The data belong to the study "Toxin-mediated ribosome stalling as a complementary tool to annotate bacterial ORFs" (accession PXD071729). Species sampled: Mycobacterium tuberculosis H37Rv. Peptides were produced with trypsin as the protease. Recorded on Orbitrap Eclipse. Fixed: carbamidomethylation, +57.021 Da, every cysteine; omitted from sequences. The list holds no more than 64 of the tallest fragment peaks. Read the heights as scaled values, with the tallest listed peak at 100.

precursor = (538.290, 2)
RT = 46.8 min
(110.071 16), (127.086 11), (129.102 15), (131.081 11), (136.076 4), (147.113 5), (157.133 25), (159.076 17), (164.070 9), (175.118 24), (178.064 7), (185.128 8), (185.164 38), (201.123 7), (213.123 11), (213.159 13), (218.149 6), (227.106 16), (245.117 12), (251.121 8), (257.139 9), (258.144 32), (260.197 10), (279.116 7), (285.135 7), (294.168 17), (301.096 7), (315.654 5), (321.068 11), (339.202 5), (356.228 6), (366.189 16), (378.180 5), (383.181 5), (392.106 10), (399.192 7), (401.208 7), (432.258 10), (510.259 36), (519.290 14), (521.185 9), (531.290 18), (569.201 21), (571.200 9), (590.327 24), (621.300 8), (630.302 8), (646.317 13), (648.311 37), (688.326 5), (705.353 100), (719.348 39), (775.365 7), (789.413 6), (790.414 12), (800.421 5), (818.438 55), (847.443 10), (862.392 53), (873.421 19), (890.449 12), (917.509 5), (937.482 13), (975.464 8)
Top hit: SAVLN(deam)ASSVAR (very high)
Modified residues: deamidation on N5
Elemental formula: C44H78N14O17
Monoisotopic mass: 1074.5669 Da
Intensity explained: 31%
Bonds covered: 7 of 10
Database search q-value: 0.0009
Protein's organism: Mycobacterium tuberculosis
Precursor neutral mass: 1074.565 Da
Order taken from the database: S1-A2, S8-A10
Fragment assignments: a2 (131.081), b2 (159.076), y1 (175.118), b3 (258.144), y8-17(2+) (401.208), y4 (432.258), y5 (519.290), y6 (590.327), y7-17 (688.326), y7 (705.353), y8-18 (800.421), y8 (818.438), y9 (917.509)